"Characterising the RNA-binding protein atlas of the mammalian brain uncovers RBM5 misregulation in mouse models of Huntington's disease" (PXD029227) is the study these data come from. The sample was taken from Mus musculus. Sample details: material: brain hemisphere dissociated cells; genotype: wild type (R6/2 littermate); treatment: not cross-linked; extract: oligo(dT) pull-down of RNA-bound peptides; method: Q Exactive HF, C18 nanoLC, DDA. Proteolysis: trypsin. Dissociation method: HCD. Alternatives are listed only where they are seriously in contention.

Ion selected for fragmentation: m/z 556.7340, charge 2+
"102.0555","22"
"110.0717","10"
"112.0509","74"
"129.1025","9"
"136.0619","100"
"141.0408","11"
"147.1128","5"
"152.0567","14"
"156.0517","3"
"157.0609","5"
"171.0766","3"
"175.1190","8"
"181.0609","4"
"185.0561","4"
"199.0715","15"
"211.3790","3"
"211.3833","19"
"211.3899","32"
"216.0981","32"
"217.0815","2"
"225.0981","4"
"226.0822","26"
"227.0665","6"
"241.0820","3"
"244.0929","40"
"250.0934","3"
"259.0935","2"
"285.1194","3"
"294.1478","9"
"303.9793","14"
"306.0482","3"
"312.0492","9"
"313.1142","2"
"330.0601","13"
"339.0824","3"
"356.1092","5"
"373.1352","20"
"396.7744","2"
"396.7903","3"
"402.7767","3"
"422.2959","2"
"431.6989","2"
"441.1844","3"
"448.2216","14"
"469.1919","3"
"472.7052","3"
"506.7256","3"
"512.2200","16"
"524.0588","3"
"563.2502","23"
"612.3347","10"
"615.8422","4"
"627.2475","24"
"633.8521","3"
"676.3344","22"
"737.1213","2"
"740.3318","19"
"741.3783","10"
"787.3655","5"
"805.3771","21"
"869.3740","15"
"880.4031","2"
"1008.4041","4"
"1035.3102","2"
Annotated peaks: b2 at 244.0929; a2 at 216.0981; b2-H2O at 226.0822; y5 at 627.2475; y5-CH4SO at 563.2502; y6-CH4SO at 676.3344; Imm-E at 102.0555; y7-CH4SO at 805.3771; b3 at 373.1352; y6 at 740.3318; y4 at 512.2200; y7 at 869.3740; y4-CH4SO at 448.2216; y1-H2O at 129.1025; y2 at 294.1478; b2-NH3 at 227.0665; y1 at 147.1128; b3-NH3 at 356.1092; y3 at 441.1844; b4-NH3 at 469.1919
Peptide call: NEELDAM[+15.9949]M[+15.9949]K
Probability correct: 0.99
PTMs: oxidation on M7 and oxidation on M8; Calculated monoisotopic mass: 1111.4526 Da; Bonds covered: 7 of 8; Order not fixed by the main ion series: N1-E2